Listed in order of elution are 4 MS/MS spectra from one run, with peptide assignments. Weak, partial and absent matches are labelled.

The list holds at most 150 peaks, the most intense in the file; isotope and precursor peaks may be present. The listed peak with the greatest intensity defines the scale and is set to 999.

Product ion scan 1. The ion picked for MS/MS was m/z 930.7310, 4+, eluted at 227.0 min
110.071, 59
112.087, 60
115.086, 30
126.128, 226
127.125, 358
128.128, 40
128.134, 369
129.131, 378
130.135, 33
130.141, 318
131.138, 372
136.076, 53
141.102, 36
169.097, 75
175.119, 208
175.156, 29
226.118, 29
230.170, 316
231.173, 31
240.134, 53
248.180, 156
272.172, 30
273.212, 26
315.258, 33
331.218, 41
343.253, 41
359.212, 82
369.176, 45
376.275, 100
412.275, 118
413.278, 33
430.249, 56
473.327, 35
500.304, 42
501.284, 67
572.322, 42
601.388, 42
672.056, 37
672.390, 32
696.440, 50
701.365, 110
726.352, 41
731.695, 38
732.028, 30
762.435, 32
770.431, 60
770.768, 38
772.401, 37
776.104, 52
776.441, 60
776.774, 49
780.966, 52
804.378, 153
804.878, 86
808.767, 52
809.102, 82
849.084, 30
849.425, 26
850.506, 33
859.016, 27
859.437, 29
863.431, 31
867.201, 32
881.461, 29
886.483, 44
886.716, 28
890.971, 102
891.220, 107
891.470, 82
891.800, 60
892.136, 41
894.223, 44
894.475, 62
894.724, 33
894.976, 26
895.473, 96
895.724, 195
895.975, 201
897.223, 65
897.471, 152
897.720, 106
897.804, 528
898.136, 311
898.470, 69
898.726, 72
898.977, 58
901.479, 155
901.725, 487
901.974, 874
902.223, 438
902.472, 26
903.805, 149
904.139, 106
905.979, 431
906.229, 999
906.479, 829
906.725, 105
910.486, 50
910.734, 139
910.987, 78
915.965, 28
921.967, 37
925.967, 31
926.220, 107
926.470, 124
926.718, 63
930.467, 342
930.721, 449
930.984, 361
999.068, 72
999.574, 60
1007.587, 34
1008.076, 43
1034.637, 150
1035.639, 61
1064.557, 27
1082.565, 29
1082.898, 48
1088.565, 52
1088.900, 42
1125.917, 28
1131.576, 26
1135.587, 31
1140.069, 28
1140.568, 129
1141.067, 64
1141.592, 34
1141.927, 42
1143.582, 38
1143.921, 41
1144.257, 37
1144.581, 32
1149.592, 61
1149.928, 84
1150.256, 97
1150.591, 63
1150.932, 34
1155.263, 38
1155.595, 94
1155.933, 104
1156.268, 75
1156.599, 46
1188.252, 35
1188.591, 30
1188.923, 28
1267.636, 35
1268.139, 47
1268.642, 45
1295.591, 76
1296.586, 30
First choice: (tmt)-EAAAEASSYADRSS(ph)PAERPSVSRPGALPPILTR via the M+1 peak (confidence 0.75); alternatively (tmt)-EAAAEASSYADRS(ph)SPAERPSVSRPGALPPILTR via the M+1 peak (confidence 0.10)
The site of the modification is ambiguous.
Matched peaks, assuming the first:
y1 +R 175.119
y6 696.440
y10 1034.637
y15^2 780.966
y16^2 +R 859.016
y19^2 +PAE 1007.587
y19^3 672.056
y22^3 +RSS(ph) 808.767
b1 +(tmt)-E 359.212
b2 +A 430.249
b3 +A 501.284
b4 +A 572.322
b5 +E 701.365
b6 +A 772.401
b7 +S 859.437
b11 1295.591
b12^2 +R 726.352
y16-17^2 850.506
y19-17^2 999.068
y20-17^2 1082.565
b14-98^2 804.378
a1 331.218
parent-98^4 905.979
parent-18^4 925.967
parent-17^4 926.220
internal PGA 226.118
Imm-R-17 112.087
Imm-Y 136.076
intact tag 230.170
reporter 126.128
reporter 127.125
reporter 128.128
reporter 128.134
reporter 129.131
reporter 130.135
reporter 130.141
reporter 131.138
intact tag+i 231.173
y19^3+i 672.390
b14-98^2+i 804.878
y22^3+i 809.102
parent-98^4+i 906.229
parent-98^4+2i 906.479
parent-98^4+3i 906.725
parent-17^4+i 926.470
parent-17^4+2i 926.718
y19-17^2+i 999.574
y10+i 1035.639
b11+i 1296.586

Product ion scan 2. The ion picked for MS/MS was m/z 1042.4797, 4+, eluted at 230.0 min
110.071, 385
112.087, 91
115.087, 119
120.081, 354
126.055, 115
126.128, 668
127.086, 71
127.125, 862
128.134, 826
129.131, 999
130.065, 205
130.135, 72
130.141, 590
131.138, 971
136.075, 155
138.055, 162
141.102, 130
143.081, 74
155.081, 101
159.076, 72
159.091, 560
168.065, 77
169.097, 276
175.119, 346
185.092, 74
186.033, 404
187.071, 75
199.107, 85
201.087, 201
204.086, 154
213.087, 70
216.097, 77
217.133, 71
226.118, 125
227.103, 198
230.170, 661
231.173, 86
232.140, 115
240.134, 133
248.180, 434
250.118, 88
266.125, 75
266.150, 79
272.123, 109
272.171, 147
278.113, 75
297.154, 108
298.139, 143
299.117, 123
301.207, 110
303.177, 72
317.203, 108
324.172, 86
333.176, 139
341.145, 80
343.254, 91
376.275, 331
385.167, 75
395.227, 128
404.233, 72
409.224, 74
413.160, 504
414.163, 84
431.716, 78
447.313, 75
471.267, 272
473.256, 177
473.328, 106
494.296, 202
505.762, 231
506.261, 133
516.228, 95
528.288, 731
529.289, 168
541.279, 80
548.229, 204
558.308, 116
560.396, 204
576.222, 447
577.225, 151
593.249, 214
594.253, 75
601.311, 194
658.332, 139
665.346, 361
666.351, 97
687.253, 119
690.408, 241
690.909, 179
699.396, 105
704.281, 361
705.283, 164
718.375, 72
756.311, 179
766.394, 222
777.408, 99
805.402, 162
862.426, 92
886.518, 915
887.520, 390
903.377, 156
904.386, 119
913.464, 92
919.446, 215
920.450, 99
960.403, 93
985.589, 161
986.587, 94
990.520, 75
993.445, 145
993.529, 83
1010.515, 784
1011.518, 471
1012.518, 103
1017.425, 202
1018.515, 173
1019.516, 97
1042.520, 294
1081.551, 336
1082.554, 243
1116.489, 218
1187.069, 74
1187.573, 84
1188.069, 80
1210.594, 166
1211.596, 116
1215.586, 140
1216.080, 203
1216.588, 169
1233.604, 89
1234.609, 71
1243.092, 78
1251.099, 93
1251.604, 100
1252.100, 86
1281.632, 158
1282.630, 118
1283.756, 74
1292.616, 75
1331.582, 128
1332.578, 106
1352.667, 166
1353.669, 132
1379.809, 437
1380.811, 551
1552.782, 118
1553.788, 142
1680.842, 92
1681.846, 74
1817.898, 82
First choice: (tmt)-SSS(ph)QGFGGVTGGWM(ox)AGPDQSQHQSLAAEAPFTHGPAAGR via the M+2 peak (confidence 0.50); alternatively (tmt)-SS(ph)SQGFGGVTGGWM(ox)AGPDQSQHQSLAAEAPFTHGPAAGR via the M+2 peak (confidence 0.45)
The site of the modification is ambiguous.
Matched peaks, assuming the first:
y1 +R 175.119
y2 +G 232.140
y3 +A 303.177
y5 +PA 471.267
y6 +G 528.288
y7 +H 665.346
y7^2 333.176
y8 +T 766.394
y9 +F 913.464
y10 +P 1010.515
y10^2 505.762
y11 +A 1081.551
y11^2 541.279
y12 +E 1210.594
y13 +A 1281.632
y14 +A 1352.667
y16 +SL 1552.782
y17 +Q 1680.842
y18 +H 1817.898
y23^2 1187.069
y24^2 +G 1215.586
y25^2 +A 1251.099
b1 +(tmt)-S 317.203
b2 +S 404.233
b5 +S(ph)QG 756.311
b6 +F 903.377
b7 +G 960.403
b8 +G 1017.425
b9 +V 1116.489
b12 +TGG 1331.582
b3-98 473.256
b4-98 601.311
b5-98 658.332
b6-98 805.402
b7-98 862.426
b8-98 919.446
b9-98 1018.515
b12-98 1233.604
internal AA-28 115.087
internal GP-28 127.086
internal AP-28 141.102
internal AA 143.081
internal GP 155.081
internal TG 159.076
internal AP 169.097
internal PD-28 185.092
internal AE 201.087
internal PD 213.087
internal QS 216.097
internal AGP 226.118
internal PAA 240.134
internal QH 266.125
internal AAE 272.123
internal GPAA 297.154
internal EAP 298.139
internal PDQ 341.145
Imm-H 110.071
Imm-R-17 112.087
Imm-F 120.081
Imm-W 159.091
intact tag 230.170
reporter 126.128
reporter 127.125
reporter 128.134
reporter 129.131
reporter 130.135
reporter 130.141
reporter 131.138
intact tag+i 231.173
y10^2+i 506.261
y6+i 529.289
y7+i 666.351
b6+i 904.386
b8-98+i 920.450
y10+i 1011.518
y10+2i 1012.518
b9-98+i 1019.516
y11+i 1082.554
y23^2+i 1187.573
y23^2+2i 1188.069
y12+i 1211.596
y24^2+i 1216.080
y24^2+2i 1216.588
b12-98+i 1234.609
y25^2+i 1251.604
y25^2+2i 1252.100
y13+i 1282.630
b12+i 1332.578
y14+i 1353.669
y16+i 1553.788
y17+i 1681.846

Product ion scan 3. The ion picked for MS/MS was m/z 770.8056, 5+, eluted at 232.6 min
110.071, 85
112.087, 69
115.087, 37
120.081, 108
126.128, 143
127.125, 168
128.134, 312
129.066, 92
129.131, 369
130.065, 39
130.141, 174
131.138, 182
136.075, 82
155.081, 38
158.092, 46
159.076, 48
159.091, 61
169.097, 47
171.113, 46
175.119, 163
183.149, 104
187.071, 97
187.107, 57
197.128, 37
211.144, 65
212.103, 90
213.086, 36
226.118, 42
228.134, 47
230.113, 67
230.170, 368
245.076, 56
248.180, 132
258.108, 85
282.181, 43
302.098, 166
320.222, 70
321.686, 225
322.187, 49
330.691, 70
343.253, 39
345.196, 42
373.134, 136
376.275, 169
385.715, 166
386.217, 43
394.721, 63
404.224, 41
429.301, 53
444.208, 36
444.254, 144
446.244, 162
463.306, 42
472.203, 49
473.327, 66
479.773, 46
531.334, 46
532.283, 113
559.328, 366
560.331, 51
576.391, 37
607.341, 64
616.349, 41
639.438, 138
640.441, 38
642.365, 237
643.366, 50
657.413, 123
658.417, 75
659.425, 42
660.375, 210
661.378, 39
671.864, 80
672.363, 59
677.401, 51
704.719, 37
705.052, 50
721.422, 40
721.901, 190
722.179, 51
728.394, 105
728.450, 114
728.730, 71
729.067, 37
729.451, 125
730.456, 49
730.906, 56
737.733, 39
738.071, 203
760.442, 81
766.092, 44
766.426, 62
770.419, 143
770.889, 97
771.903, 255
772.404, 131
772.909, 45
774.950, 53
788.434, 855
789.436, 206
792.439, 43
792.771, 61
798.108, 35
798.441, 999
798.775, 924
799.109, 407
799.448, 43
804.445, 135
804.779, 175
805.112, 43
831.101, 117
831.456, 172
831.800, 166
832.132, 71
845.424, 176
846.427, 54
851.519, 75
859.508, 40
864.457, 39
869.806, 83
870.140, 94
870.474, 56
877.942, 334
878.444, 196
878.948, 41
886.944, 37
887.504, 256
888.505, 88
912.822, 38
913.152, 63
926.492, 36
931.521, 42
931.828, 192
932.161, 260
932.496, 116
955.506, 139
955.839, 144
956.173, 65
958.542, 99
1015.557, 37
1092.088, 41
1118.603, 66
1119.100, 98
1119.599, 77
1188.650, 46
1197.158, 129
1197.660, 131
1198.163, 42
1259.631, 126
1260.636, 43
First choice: (tmt)-DTLTQVAGEDVPLAK(tmt)PDAEEVLRPFS(ph)GAAASR via the M+1 peak (confidence 0.99)
Matched peaks:
y1 +R 175.119
y4 +AAS 404.224
y6 +GA 532.283
y9^2 +PFS(ph) 472.203
y21^3 831.101
b1 +(tmt)-D 345.196
b2 +T 446.244
b3 +L 559.328
b4 +T 660.375
b5 +Q 788.434
b6 +V 887.504
b7 +A 958.542
b8 +G 1015.557
b10 +ED 1259.631
y1-17 158.092
y9-98 845.424
y12-98^2 607.341
y13-98^2 671.864
y17-98^2 877.942
y19-98^2 1092.088
y21-98^2 1197.158
b4-18 642.365
a3 531.334
a5 760.442
a6 859.508
internal AAS-18 212.103
internal VAG 228.134
internal AAS 230.113
internal AGE 258.108
internal PLA 282.181
internal GED 302.098
internal AGED 373.134
internal PLAK(tmt) 639.438
internal PLAK(tmt)PD 851.519
Imm-R-17 112.087
Imm-F 120.081
intact tag 230.170
reporter 126.128
reporter 127.125
reporter 128.134
reporter 129.131
reporter 130.141
reporter 131.138
b3+i 560.331
internal PLAK(tmt)+i 640.441
b4-18+i 643.366
b4+i 661.378
y13-98^2+i 672.363
b5+i 789.436
y9-98+i 846.427
y17-98^2+i 878.444
y17-98^2+2i 878.948
b6+i 888.505
y21-98^2+i 1197.660
y21-98^2+2i 1198.163
b10+i 1260.636

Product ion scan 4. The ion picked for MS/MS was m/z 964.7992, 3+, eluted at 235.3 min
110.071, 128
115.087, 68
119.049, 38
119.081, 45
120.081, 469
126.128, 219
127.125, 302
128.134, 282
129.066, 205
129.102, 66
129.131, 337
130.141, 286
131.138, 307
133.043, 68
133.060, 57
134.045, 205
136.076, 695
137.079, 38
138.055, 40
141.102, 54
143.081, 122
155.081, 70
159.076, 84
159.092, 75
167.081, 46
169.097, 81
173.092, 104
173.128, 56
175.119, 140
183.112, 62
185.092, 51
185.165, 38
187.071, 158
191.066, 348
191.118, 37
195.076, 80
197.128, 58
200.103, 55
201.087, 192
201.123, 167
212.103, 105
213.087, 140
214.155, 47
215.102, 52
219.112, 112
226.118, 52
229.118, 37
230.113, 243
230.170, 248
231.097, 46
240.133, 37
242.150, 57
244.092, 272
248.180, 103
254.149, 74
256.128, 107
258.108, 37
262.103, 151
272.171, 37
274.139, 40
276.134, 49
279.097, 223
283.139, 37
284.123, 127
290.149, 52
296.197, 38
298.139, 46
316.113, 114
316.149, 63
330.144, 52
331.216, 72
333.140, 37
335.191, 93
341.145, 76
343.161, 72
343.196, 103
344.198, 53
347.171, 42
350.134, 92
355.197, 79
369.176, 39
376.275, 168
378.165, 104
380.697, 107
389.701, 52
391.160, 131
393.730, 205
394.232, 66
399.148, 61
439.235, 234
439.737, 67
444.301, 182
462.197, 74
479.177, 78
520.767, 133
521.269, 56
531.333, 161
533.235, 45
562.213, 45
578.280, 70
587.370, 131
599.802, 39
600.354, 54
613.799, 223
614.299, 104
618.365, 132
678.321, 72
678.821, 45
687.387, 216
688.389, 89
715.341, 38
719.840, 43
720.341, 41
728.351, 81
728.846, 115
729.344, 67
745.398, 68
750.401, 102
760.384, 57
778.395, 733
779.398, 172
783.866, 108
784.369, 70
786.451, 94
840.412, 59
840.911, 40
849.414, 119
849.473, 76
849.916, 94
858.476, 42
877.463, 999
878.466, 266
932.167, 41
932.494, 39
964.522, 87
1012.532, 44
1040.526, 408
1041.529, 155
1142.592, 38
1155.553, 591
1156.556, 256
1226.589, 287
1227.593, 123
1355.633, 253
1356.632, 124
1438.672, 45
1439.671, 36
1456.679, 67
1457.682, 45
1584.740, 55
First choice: unidentified

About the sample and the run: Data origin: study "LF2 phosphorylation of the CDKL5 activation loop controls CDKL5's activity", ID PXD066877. This sample is of Chlamydomonas reinhardtii origin. Sample details: method: TMT 6-plex, Q Exactive Plus. The proteins were cleaved with trypsin. Acquired with HCD fragmentation.